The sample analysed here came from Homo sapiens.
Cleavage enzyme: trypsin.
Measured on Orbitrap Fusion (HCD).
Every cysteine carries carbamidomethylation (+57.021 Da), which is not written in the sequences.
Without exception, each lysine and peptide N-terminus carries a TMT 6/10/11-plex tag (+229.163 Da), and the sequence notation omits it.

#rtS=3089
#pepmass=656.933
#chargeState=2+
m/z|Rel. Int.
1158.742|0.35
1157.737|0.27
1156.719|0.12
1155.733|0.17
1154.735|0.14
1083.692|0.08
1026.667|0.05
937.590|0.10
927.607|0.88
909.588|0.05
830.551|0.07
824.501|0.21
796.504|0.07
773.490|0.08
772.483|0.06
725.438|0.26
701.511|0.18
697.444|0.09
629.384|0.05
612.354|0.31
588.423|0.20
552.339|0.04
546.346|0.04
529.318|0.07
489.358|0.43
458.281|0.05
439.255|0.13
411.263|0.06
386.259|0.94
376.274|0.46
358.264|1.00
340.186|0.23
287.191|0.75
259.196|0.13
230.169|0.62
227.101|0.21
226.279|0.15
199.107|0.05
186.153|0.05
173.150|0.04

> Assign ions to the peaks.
{"y1+ +K": 376.274, "y2+ +L": 489.358, "y3+ +V": 588.423, "y4+ +L": 701.511, "y5+ +E": 830.551, "y6+ +P": 927.607, "y7+ +V": 1026.667, "b1+ +G": 287.191, "b2+ +V": 386.259, "b4+ +PE": 612.354, "b5+ +L": 725.438, "b6+ +V": 824.501, "b7+ +L": 937.590, "y6-H2O+": 909.588, "a1+": 259.196, "a2+": 358.264, "a5+": 697.444, "a6+": 796.504, "int PE-CO": 199.107, "int PE": 227.101, "int PEL": 340.186, "int VPEL": 439.255, "int PELVL": 552.339, "cleaved tag": 230.169}

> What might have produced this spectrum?
GVPELVLK - confident

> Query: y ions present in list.
y1, y2, y3, y4, y5, y6 and y7.

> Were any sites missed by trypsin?
Zero.